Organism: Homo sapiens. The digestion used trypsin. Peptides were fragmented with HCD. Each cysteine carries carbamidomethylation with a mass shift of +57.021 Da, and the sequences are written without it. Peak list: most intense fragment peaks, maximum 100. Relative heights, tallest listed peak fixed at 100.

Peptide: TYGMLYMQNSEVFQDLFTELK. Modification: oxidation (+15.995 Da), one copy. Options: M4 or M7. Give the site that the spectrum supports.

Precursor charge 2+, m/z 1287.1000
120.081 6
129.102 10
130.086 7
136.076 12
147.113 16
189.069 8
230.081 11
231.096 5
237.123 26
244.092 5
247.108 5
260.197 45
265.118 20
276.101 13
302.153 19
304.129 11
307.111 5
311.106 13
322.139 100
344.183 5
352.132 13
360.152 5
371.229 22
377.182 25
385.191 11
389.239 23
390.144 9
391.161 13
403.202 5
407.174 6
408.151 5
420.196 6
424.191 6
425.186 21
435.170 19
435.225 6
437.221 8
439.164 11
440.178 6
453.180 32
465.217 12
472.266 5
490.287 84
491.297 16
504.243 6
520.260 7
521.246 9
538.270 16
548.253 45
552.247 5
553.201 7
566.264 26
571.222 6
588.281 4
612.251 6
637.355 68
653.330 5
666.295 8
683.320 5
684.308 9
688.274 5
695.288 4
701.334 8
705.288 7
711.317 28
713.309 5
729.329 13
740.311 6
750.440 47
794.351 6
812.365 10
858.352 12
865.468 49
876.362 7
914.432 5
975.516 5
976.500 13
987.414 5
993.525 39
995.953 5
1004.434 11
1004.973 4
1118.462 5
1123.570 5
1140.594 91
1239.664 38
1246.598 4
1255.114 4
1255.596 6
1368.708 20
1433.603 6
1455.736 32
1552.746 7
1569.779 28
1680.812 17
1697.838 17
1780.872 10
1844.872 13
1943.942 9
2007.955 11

Position of the modification: M7. Written out: TYGMLYM(ox)QNSEVFQDLFTELK. The site that agrees with b(4)+ at 453.180, b(5)+ at 566.264 and b(6)+ at 729.329 is M7 and not M4.

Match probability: 99%
Ion assignments: 147.113: y(1)+, 260.197: y(2)+, 389.239: y(3)+, 490.287: y(4)+, 637.355: y(5)+, 750.440: y(6)+, 865.468: y(7)+, 993.525: y(8)+, 1140.594: y(9)+, 1239.664: y(10)+, 1368.708: y(11)+, 1455.736: y(12)+, 1569.779: y(13)+, 1697.838: y(14)+, 1844.872: y(15)+, 265.118: b(2)+, 322.139: b(3)+, 453.180: b(4)+, 566.264: b(5)+, 729.329: b(6)+, 876.362: b(7)+, 1118.462: b(9)+, 1433.603: b(12)+, 129.102: y(1)-H2O+, 130.086: y(1)-NH3+, 371.229: y(3)-H2O+, 975.516: y(8)-H2O+, 976.500: y(8)-NH3+, 1123.570: y(9)-NH3+, 1552.746: y(13)-NH3+, 1680.812: y(14)-NH3+, 1780.872: y(15)-CH4SO+, 914.432: y(15)-NH3++, 1943.942: y(16)-CH4SO+, 995.953: y(16)-NH3++, 247.108: b(2)-H2O+, 304.129: b(3)-H2O+, 435.170: b(4)-H2O+, 548.253: b(5)-H2O+, 711.317: b(6)-H2O+, 812.365: b(7)-CH4SO+, 858.352: b(7)-H2O+, 237.123: a(2)+, 425.186: a(4)+, 538.270: a(5)+, 701.334: a(6)+, 189.069: internal-GM, 231.096: internal-TE, 244.092: internal-QD, 276.101: internal-M(ox)Q, 302.153: internal-GML, 311.106: internal-YM(ox), 344.183: internal-TEL, 352.132: internal-YGM, 390.144: internal-M(ox)QN, 391.161: internal-FQD, 424.191: internal-LYM(ox), 439.164: internal-YM(ox)Q, 465.217: internal-YGML, 504.243: internal-EVFQ, 552.247: internal-LYM(ox)Q, 120.081: imm. F, 136.076: imm. Y